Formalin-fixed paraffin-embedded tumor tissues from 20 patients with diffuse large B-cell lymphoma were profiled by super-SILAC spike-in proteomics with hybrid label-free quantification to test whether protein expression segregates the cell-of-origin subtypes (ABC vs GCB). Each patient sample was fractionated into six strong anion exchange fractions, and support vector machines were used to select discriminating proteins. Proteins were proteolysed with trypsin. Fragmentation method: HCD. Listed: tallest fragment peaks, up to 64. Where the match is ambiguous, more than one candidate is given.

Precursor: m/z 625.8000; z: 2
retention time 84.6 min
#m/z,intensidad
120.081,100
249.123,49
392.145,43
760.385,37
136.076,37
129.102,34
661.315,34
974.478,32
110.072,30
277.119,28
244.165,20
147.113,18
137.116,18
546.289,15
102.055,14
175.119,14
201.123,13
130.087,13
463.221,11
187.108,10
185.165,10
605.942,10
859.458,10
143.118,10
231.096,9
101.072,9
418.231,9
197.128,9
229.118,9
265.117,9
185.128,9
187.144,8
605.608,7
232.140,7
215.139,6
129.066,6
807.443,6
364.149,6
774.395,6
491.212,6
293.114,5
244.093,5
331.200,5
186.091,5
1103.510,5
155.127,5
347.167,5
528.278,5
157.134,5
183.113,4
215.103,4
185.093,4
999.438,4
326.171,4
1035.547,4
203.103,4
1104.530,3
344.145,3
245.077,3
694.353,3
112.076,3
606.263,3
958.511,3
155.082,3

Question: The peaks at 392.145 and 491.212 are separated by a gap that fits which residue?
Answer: That is a gap of 99.067, so it matches valine (V) (residue mass 99.068).

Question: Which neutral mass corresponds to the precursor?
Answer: From (m/z − 1.00728) × 2 we get 1249.585 Da.

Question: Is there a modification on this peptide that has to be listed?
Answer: Yes. Mods: deamidation on N6.

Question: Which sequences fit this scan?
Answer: FEDVVN(+0.98)QSSPK (confident)

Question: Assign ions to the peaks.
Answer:
147.113  y1
244.165  y2
331.200  y3
418.231  y4
546.289  y5
661.315  y6
760.385  y7
859.458  y8
974.478  y9
1103.510  y10
277.119  b2
392.145  b3
491.212  b4
129.102  y1-H2O
130.087  y1-NH3
528.278  y5-H2O
249.123  a2
364.149  a3
463.221  a4
185.093  internal-SP
187.108  internal-DV-CO
215.103  internal-DV
244.093  internal-N(+0.98)Q
245.077  internal-ED
344.145  internal-EDV
101.072  Imm-Q
102.055  Imm-E
120.081  Imm-F